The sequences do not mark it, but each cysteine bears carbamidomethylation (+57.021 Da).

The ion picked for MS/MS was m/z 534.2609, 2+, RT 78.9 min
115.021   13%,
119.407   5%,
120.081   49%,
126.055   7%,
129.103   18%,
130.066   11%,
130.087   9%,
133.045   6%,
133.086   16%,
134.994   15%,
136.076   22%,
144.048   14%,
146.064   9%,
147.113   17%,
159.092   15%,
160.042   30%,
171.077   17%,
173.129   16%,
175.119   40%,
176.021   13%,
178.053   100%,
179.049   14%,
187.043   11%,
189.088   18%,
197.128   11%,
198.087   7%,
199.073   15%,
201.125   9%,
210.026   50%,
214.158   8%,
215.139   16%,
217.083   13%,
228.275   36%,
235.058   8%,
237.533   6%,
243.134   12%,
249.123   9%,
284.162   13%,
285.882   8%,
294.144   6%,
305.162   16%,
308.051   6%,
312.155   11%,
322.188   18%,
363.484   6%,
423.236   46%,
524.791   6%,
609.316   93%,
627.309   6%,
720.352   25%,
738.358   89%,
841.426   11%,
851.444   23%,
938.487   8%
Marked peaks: 175.12 y1; 322.19 y2; 423.24 y3; 609.32 y4; 305.16 y4^2+; 738.36 y5; 851.44 y6; 217.08 b2; 720.35 y5-H2O; 199.07 b2-H2O; 312.16 b3-H2O; 189.09 a2; 173.13 SI-CO internal; 201.13 SI internal; 215.14 IE-CO internal; 243.13 IE internal; 249.12 TF internal; 120.08 immonium F; 159.09 immonium W
Best hit: ESIEWTFR
Match probability: 0.99
Formula: C49H70N12O15; Matched intensity: 50%; Backbone bonds with an ion: 6 of 7; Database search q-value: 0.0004; Measured neutral mass: 1066.507 Da; Residues whose order the peaks leave open: E1-S2

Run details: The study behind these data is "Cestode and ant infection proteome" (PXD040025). The sample analysed here came from Temnothorax nylanderi. Cleaved with trypsin. Spectra from Q Exactive HF, fragmentation method HCD.